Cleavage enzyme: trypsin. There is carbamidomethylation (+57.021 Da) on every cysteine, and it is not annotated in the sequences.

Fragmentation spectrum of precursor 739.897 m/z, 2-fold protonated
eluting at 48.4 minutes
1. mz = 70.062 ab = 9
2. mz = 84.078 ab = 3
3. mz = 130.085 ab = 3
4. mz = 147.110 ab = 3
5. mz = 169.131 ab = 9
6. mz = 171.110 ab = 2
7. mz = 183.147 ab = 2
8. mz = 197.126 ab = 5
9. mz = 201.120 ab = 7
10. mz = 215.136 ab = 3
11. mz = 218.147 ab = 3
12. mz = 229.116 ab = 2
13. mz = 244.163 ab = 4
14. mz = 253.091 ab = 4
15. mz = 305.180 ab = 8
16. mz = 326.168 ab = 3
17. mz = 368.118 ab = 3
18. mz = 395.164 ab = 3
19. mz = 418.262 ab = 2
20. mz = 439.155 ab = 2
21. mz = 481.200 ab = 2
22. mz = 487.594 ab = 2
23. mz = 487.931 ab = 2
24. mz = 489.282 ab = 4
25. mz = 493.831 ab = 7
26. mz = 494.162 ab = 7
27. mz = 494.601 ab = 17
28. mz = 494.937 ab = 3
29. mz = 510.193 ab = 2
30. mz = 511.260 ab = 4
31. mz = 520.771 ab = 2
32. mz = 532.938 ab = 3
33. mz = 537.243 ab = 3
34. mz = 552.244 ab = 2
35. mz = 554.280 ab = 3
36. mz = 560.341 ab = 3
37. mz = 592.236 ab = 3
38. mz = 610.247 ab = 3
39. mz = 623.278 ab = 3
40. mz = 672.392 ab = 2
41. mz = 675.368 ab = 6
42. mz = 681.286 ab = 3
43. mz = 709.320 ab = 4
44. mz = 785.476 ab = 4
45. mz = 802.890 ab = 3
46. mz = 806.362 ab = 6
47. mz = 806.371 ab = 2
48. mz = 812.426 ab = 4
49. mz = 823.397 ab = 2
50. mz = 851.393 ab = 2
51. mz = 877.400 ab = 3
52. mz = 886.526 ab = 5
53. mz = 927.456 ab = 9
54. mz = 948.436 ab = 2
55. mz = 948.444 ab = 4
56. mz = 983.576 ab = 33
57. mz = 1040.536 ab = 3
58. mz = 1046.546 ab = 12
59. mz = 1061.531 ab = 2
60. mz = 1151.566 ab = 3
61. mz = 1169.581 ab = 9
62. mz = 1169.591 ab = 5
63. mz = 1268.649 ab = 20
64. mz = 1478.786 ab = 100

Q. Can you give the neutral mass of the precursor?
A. Mass (neutral) 1477.779 Da, computed as (m/z − 1.00728) × 2.

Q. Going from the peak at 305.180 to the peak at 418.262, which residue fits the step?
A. Spacing 113.082 -> leucine or isoleucine (L/I), residue mass 113.084.

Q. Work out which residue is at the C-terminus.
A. Lysine, K.

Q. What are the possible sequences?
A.
#1 LPVELDHDAAISAK	0.99

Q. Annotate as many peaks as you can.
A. 130.085 y1-NH3; 147.110 y1; 183.147 a2; 201.120 y2-NH3; 218.147 y2; 305.180 y3; 326.168 internal-PVE; 368.118 internal-DHD; 418.262 y4; 439.155 internal-DHDA; 481.200 internal-LDHD; 520.771 y10^2; 554.280 internal-PVELD; 560.341 y6; 675.368 y7; 812.426 y8; 927.456 y9; 1040.536 y10; 1061.531 b10; 1151.566 y11-H2O; 1169.581 y11; 1268.649 y12; 1478.786 prec